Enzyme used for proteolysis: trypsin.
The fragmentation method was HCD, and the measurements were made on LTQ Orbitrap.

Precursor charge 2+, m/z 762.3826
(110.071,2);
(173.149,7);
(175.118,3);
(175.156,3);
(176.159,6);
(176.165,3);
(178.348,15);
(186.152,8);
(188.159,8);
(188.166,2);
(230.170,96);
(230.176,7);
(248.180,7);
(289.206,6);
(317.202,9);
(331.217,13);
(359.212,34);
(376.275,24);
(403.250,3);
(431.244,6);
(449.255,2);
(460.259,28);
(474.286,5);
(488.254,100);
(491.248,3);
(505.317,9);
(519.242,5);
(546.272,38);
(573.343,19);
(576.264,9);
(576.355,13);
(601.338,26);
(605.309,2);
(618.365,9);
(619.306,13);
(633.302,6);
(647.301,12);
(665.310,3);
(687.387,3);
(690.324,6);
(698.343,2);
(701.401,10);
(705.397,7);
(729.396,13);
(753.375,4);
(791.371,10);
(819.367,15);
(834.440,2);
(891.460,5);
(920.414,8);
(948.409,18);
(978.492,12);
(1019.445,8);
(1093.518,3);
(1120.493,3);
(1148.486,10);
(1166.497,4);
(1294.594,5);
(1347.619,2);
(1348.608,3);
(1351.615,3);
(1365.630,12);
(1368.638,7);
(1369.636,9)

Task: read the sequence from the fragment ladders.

With m/z 762.3826 and charge 2+, the precursor has a neutral mass of 1522.751 Da.

With water plus a proton (19.018) as the starting point, the y ladder from the C-terminus reads:
y1 376.275: +357.257 = K(+229.16)
y2 505.317: +129.042 = E
y3 576.355: +71.038 = A
y4 705.397: +129.042 = E
y5 834.440: +129.043 = E
y6 891.460: +57.020 = G
y7 978.492: +87.032 = S
y8 1093.518: +115.026 = D
Gap between the last y ion and the whole peptide (MH+): 430.24 = a gap (could be N + S, after taking off the terminal +229.16, in either order)

Start at 1.007 (a proton) and follow the b series from the N-terminus:
b1 317.202: +316.195 = S with the terminal +229.16
b2 431.244: +114.042 = N
b3 546.272: +115.028 = D
b4 633.302: +87.030 = S
b5 690.324: +57.022 = G
b6 819.367: +129.043 = E
b7 948.409: +129.042 = E
b8 1019.445: +71.036 = A
b9 1148.486: +129.041 = E
Interval from the last b ion to the full peptide (MH+ less H2O): 357.26 = K(+229.16)

[TMT6plex]-SNDSGEEAEK[TMT6plex] is the matched peptide, and its calculated mass is 1522.752 Da.

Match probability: 0.99
Peak assignments: whole tag at 230.17 | a1+ at 289.21 | b1+ at 317.20 | y1+ at 376.28 | a2+ at 403.25 | b2+ at 431.24 | y2+ at 505.32 | b3+ at 546.27 | y3+ at 576.36 | a4+ at 605.31 | b4+ at 633.30 | y4-H2O+ at 687.39 | b5+ at 690.32 | y4+ at 705.40 | parent-H2O++ at 753.38 | a6+ at 791.37 | b6+ at 819.37 | y5+ at 834.44 | y6+ at 891.46 | a7+ at 920.41 | b7+ at 948.41 | y7+ at 978.49 | b8+ at 1019.45 | y8+ at 1093.52 | a9+ at 1120.49 | b9+ at 1148.49